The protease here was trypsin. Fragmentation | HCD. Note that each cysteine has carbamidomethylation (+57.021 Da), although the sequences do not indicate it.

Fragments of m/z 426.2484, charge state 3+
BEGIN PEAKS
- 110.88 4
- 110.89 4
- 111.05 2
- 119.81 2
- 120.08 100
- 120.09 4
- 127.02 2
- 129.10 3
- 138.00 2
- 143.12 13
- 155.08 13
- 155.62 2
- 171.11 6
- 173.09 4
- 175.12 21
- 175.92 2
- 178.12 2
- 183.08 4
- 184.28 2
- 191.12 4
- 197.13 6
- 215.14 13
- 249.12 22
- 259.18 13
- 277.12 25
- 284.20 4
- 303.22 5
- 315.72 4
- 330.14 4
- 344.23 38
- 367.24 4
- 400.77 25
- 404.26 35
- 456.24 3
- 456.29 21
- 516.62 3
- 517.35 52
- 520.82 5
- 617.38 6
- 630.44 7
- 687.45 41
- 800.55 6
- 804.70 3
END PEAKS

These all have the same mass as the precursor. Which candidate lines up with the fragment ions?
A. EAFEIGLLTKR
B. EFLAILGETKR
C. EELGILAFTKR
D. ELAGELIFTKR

Candidate A. Ion matches (b and y): 11 for A, 4 for B, 3 for C and 3 for D.

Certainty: 0.99
Annotated peaks: Imm-F 120.08; int. IG-CO 143.12; int. IG 171.11; a2 173.09; y1 175.12; b2-H2O 183.08; int. LT-H2O 197.13; int. LT 215.14; int. FE-CO 249.12; y4++ 259.18; int. FE 277.12; int. IGL 284.20; y2 303.22; y5++ 315.72; b3-H2O 330.14; y6++ 344.23; y7++ 400.77; y3 404.26; y8-H2O++ 456.29; y4 517.35; y5 630.44; y6 687.45; y7 800.55